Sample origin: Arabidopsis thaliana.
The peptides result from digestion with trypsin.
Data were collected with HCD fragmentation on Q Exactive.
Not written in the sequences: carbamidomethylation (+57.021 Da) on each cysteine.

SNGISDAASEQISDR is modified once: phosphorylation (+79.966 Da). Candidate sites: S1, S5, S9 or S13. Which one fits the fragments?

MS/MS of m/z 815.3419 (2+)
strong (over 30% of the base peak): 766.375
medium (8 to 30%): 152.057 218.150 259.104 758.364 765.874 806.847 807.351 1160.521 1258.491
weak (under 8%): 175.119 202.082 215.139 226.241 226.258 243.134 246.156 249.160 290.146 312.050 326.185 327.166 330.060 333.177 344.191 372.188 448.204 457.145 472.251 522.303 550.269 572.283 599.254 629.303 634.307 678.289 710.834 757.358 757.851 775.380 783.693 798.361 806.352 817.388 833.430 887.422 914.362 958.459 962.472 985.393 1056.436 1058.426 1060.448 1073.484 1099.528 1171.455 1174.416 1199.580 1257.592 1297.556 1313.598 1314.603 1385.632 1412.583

When tested against y3 at 457.145 and b11 at 1060.448, the placement at S13 holds and the placement at S9 does not. There is a fit between y3 at 457.145, y7 at 914.362 and y8 at 985.393 and S13, and none between y3 at 457.145, y7 at 914.362 and y8 at 985.393 and S5. The site that agrees with b3 at 259.104, y7 at 914.362 and y11 at 1258.491 is S13 and not S1. The peptide is SNGISDAASEQIS[Phospho]DR; the site is S13.

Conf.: near certain
Marked peaks: y1 at 175.119, y2 at 290.146, y3 at 457.145, y7 at 914.362, y8 at 985.393, y9 at 1056.436, y10 at 1171.455, y11 at 1258.491, b2 at 202.082, b3 at 259.104, b4 at 372.188, b11 at 1060.448, y4-H3PO4 at 472.251, y8-H3PO4 at 887.422, y9-H3PO4 at 958.459, y10-H3PO4 at 1073.484, y11-H3PO4 at 1160.521, a4 at 344.191